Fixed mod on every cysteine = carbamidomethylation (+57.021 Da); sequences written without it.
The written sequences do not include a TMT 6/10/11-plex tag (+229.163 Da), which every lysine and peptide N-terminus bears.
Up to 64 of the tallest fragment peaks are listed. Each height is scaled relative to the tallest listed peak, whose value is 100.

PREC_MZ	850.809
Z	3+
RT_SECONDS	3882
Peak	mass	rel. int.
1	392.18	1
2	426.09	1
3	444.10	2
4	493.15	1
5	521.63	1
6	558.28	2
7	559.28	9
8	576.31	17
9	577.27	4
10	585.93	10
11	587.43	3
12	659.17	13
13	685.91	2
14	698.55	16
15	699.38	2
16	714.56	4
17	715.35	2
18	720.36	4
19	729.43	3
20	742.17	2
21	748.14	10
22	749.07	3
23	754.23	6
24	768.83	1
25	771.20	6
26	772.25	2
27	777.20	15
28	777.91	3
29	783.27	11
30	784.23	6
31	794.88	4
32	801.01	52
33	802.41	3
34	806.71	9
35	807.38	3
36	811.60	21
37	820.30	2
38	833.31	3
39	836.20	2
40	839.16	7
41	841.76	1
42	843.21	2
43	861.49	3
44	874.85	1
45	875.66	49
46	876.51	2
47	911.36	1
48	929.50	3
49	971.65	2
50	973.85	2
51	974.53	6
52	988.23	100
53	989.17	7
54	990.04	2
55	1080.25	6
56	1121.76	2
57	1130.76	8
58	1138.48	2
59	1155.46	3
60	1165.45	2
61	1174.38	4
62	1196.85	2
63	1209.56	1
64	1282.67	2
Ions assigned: 559.28 -> y6-17 or a1, 576.31 -> y6, 577.27 -> y6 M+1, 585.93 -> b4^2, 587.43 -> b1, 659.17 -> b11^3, 698.55 -> b6^2, 783.27 -> b15^3 or y8-18, 801.01 -> b16-18^3 or y8, 811.60 -> b8^2, 875.66 -> b9^2, 929.50 -> y9, 988.23 -> b11^2, 1080.25 -> b13^2, 1121.76 -> b14-18^2, 1130.76 -> b14^2, 1138.48 -> y11-17, 1155.46 -> y11, 1174.38 -> b15^2
Call: KPKEPQPEQPQPSTSAN
How sure: secure, 99%
Competing matches: none found
Modifications: only the fixed ones | Molecular formula: C103[13C]12H187N26[15N]3O35 | Calculated mass: 2549.4058 Da | Matched intensity: 70% | Bond coverage: 9 of 16 | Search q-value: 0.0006 | Order not fixed by the main ion series: P2-E4, P5-Q6, P7-E8, P10-Q11, P12-S13, A16-N17

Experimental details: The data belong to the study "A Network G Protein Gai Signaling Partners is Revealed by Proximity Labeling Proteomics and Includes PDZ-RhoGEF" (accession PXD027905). The analysed material came from Homo sapiens. Digestion protease: trypsin. MS instrument: Orbitrap Fusion | fragmentation: CID. MS2 resolution: low (0.5 m/z tolerance).